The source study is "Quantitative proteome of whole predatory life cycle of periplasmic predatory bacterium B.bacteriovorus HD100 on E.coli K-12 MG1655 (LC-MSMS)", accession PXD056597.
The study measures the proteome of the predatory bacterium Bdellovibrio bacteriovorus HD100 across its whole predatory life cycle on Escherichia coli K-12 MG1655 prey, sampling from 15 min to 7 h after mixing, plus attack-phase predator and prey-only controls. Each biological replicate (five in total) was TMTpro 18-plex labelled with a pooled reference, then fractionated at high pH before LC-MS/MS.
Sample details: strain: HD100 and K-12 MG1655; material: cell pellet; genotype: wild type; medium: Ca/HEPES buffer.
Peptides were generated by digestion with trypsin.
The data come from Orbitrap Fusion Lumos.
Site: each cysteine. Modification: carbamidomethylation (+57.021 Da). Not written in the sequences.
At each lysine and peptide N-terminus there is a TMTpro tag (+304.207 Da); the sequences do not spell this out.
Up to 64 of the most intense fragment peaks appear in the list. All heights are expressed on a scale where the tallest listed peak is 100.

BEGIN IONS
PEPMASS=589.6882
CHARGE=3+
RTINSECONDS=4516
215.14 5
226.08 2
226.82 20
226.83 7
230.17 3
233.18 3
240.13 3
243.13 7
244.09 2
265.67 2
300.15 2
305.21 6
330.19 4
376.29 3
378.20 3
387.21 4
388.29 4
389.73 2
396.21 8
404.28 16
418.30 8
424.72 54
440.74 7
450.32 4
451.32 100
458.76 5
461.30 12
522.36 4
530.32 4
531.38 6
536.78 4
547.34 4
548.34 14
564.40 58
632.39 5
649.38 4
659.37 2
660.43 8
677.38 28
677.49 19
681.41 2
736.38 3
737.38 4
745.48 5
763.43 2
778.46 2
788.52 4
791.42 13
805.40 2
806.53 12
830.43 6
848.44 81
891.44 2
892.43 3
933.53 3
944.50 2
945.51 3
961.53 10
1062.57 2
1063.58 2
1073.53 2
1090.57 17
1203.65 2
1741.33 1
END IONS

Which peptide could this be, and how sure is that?
VGSENGLELLK
Confidence in the match: 0.99

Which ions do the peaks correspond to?
internal-LE-CO 215.14; internal-EN-H2O 226.08; internal-LE 243.13; internal-EN 244.09; internal-GLE 300.15; whole tag 305.21; a1 376.29; b1 404.28; y1 451.32; b2 461.30; b3-H2O 530.32; b3 548.34; y2 564.40; a4 649.38; b4-H2O 659.37; b4 677.38; y3 677.49; a5 763.43; y4-H2O 788.52; b5 791.42; y4 806.53; b6-H2O 830.43; b6 848.44; a7 933.53; b7-NH3 944.50; b7 961.53; a8 1062.57; b8 1090.57; b9 1203.65

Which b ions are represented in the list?
b1, b2, b3, b4, b5, b6, b7, b8 and b9.